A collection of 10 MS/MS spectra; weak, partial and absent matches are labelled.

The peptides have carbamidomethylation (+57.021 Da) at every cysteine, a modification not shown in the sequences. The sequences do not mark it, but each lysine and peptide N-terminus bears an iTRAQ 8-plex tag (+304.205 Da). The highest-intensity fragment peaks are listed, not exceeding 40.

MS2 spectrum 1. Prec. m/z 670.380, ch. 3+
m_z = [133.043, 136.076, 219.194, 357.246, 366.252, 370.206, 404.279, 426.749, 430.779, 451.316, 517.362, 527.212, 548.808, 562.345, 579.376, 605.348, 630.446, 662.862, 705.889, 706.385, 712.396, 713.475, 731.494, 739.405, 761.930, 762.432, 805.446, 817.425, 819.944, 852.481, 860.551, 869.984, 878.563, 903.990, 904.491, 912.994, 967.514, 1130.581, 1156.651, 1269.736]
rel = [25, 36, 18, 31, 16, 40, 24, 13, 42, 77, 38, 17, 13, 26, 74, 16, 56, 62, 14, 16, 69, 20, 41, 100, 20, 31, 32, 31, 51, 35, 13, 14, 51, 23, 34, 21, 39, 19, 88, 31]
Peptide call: VIITFYDLCQK as its M+1 isotope (almost certain)
Modifications: only the fixed ones
Intensity explained: 59%
Fragment assignments:
133.043 → immonium C(cam)
136.076 → immonium Y
370.206 → y3^2
404.279 → b1
426.749 → y4^2
451.316 → y1
517.362 → b2
527.212 → int(TFYD)
562.345 → y2-17
579.376 → y2
630.446 → b3
731.494 → b4
739.405 → y3
852.481 → y4
860.551 → b5-18
878.563 → b5
967.514 → y5
1130.581 → y6
1156.651 → b7
1269.736 → b8

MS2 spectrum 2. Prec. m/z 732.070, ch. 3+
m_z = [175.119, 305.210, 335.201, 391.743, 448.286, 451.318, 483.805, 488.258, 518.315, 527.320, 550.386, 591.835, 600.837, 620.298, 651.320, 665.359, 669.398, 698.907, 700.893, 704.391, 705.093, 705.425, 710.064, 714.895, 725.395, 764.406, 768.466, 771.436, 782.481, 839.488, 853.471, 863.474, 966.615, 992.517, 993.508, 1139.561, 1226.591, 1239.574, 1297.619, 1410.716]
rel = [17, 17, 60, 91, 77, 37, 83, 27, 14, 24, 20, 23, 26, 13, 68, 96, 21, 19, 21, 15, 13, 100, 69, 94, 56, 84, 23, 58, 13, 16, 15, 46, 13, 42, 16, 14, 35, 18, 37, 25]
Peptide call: VQHLLASM[+15.9949]EVLYNQAR as its M+2 isotope (almost certain)
Modifications: oxidation on M8
Intensity explained: 78%
Fragment assignments:
175.119 → y1
305.210 → whole tag
335.201 → b3^2
391.743 → b4^2
448.286 → b5^2
483.805 → b6^2
488.258 → y4
518.315 → b7-18^2
527.320 → b7^2
591.835 → b8-18^2
600.837 → b8^2
651.320 → y5
665.359 → b9^2
669.398 → b3
710.064 → precursor-64^3
714.895 → b10^2
725.395 → precursor-18^3
764.406 → y6
771.436 → b11^2
782.481 → b4
863.474 → y7
992.517 → y8
1139.561 → y9
1226.591 → y10
1297.619 → y11
1410.716 → y12

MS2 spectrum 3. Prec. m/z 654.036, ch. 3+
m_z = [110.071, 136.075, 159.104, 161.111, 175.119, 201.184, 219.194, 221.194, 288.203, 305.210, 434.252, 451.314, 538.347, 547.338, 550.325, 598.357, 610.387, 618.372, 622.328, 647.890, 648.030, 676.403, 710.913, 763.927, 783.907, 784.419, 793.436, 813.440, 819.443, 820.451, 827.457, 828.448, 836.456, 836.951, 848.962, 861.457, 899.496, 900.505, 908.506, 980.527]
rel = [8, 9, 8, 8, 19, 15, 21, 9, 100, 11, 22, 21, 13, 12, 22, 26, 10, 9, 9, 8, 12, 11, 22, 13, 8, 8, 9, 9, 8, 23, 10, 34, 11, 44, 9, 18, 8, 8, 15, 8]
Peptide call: EIAQDFKNDLR as its M+3 isotope (more likely than not) or EIAQDFKN[+0.9840]DLR as its M+2 isotope (less likely)
Either deamidation, or the instrument picked a heavier isotope.
Fragment assignments (best match):
175.119 → y1
288.203 → y2
305.210 → whole tag
434.252 → b1
547.338 → b2
618.372 → b3
861.457 → b5

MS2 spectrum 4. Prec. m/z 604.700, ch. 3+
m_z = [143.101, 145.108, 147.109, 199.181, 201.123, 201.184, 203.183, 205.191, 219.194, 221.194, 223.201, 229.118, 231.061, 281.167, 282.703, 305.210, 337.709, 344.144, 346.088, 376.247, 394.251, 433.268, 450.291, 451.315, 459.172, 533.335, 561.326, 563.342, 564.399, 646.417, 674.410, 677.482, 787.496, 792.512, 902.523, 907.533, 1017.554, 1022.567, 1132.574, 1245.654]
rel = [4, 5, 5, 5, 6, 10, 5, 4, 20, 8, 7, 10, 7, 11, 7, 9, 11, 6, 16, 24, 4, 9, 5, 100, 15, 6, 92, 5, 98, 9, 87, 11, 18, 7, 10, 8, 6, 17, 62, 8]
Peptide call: AGQIIDDDILK as its M+3 isotope (almost certain)
Modifications: only the fixed ones
Intensity explained: 85%
Fragment assignments:
201.123 → int(ID-28)
229.118 → int(ID)
231.061 → int(DD)
282.703 → y2^2
305.210 → whole tag
344.144 → int(IDD)
346.088 → int(DDD)
376.247 → b1
433.268 → b2
451.315 → y1
459.172 → int(IDDD)
533.335 → a3
561.326 → b3
564.399 → y2
646.417 → a4
674.410 → b4
677.482 → y3
787.496 → b5
792.512 → y4
902.523 → b6
907.533 → y5
1017.554 → b7
1022.567 → y6
1132.574 → b8
1245.654 → b9

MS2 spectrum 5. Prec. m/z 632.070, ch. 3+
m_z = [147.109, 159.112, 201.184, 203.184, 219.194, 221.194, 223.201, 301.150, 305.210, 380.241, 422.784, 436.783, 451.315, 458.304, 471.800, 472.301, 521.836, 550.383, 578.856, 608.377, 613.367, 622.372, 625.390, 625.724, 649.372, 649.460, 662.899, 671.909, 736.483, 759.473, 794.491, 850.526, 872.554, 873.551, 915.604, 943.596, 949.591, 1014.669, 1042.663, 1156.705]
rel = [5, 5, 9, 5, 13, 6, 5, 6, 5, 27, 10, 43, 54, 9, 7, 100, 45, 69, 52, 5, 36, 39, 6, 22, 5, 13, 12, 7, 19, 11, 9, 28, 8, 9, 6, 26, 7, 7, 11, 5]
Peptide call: RGIQLAVNSVVK as its M+2 isotope (almost certain)
Modifications: only the fixed ones
Intensity explained: 86%
Fragment assignments:
301.150 → int(VNS)
305.210 → whole tag
380.241 → b4^2
436.783 → b5^2
451.315 → y1
472.301 → b6^2
521.836 → b7^2
550.383 → y2
578.856 → b8^2
613.367 → b9-18^2
622.372 → b9^2
625.390 → precursor-18^3
625.724 → precursor-17^3
662.899 → b10-18^2
671.909 → b10^2
736.483 → y4
759.473 → b4
850.526 → y5
872.554 → b5
873.551 → b5 M+1
915.604 → a6
943.596 → b6
949.591 → y6
1014.669 → a7
1042.663 → b7
1156.705 → b8

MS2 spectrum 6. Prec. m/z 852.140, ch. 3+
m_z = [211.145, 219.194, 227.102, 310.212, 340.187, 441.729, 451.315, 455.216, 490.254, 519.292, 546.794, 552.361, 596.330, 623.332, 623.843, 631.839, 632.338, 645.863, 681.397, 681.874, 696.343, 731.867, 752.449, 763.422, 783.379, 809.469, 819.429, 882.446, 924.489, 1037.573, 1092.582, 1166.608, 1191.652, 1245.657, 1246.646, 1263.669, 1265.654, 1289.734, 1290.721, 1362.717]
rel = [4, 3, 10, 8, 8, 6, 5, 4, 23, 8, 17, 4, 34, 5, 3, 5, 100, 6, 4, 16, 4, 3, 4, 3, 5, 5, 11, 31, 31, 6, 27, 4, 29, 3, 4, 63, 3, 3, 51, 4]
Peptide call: YEADVPLVVPEIN[+0.9840]GAETK as its M+1 isotope (highly likely)
Modifications: deamidation on N13
Intensity explained: 77%
Fragment assignments:
211.145 → int(PL)
227.102 → int(PE)
310.212 → int(VPL)
340.187 → int(PEI)
451.315 → y1
519.292 → y7^2
552.361 → y2
623.332 → y9-18^2
632.338 → y9^2
681.397 → y3
681.874 → y10^2
752.449 → y4
783.379 → b4
809.469 → y5
882.446 → b5
924.489 → y6
1037.573 → y7
1092.582 → b7
1166.608 → y8
1191.652 → b8
1245.657 → y9-18
1246.646 → y9-17
1263.669 → y9
1290.721 → b9

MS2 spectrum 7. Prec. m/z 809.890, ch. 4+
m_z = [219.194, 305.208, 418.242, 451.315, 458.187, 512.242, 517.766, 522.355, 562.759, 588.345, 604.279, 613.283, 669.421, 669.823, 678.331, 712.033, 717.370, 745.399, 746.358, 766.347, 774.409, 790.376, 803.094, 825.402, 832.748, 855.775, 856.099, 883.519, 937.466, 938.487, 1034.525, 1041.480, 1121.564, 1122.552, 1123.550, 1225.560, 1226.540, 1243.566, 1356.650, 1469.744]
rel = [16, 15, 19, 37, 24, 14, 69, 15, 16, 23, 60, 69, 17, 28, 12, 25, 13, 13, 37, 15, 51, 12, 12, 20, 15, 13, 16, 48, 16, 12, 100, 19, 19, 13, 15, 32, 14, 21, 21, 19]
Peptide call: GNSDFSETTIISTSPSDASPYGEGIVSGR as its M+1 isotope (highly likely)
Modifications: only the fixed ones
Intensity explained: 50%
Fragment assignments:
418.242 → y4
458.187 → int(PSDAS)
517.766 → y10^2
588.345 → y6
678.331 → b4
746.358 → y15^2
774.409 → y8
825.402 → b5
937.466 → y9
1034.525 → y10
1041.480 → b7
1121.564 → y11
1225.560 → b9-18
1226.540 → b9-17
1243.566 → b9
1356.650 → b10
1469.744 → b11

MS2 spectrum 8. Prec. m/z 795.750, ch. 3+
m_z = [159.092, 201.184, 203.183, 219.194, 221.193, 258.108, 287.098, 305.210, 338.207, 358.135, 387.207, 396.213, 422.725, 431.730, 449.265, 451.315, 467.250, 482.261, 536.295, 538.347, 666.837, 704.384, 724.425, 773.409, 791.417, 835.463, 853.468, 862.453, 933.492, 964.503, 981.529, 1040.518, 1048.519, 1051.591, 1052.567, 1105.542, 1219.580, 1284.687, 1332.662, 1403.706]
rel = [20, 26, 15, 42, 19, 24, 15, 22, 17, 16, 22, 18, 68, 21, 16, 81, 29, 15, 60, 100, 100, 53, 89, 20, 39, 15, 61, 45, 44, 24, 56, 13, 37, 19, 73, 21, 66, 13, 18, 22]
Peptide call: GSSPASAADGNLAQEWSK as its M+1 isotope (almost certain)
Modifications: only the fixed ones
Intensity explained: 71%
Fragment assignments:
159.092 → immonium W
258.108 → int(QE)
287.098 → int(DGN)
305.210 → whole tag
358.135 → int(ADGN)
449.265 → b2
451.315 → y1
482.261 → y5-18^2
536.295 → b3
538.347 → y2
704.384 → b5
724.425 → y3
773.409 → b6-18
791.417 → b6
835.463 → y4-18
853.468 → y4
862.453 → b7
933.492 → b8
964.503 → y5-17
981.529 → y5
1048.519 → b9
1052.567 → y6
1105.542 → b10
1219.580 → b11
1332.662 → b12
1403.706 → b13

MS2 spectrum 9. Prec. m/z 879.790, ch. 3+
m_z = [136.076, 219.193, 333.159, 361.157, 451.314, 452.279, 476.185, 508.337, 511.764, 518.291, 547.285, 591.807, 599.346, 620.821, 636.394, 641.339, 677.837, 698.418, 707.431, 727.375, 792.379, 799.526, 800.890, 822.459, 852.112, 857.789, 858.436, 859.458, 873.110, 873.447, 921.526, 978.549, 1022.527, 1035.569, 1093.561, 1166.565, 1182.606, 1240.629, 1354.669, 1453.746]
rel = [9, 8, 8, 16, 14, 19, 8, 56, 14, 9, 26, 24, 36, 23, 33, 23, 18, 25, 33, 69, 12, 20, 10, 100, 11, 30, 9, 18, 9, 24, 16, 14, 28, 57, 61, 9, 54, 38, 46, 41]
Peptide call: FFPYYAFNVM[+15.9949]GGVDAQGK as its M+2 isotope (almost certain)
Modifications: oxidation on M10
Intensity explained: 73%
Fragment assignments:
136.076 → immonium Y
451.314 → y1
452.279 → b1
508.337 → y2
518.291 → y8^2
591.807 → y9^2
599.346 → b2
636.394 → y3
641.339 → y10^2
707.431 → y4
822.459 → y5
857.789 → precursor-64^3
859.458 → b4
873.110 → precursor-18^3
873.447 → precursor-17^3
921.526 → y6
978.549 → y7
1022.527 → b5
1035.569 → y8
1093.561 → b6
1182.606 → y9
1240.629 → b7
1354.669 → b8
1453.746 → b9

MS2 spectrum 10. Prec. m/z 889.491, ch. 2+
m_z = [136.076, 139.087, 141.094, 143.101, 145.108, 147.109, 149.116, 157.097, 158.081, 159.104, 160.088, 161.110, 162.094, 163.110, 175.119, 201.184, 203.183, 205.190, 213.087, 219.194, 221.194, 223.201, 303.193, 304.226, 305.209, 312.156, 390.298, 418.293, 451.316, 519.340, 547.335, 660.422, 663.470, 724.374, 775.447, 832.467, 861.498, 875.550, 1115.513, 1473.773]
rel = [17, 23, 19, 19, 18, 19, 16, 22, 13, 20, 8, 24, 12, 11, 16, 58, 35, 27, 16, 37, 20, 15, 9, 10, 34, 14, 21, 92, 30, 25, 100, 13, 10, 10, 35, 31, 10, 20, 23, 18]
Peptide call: no confident match

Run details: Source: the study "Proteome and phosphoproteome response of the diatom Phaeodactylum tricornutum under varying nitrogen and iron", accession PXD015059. The sample is from Phaeodactylum tricornutum. Proteins were cut into peptides with trypsin. Spectrometer: LTQ Orbitrap Velos.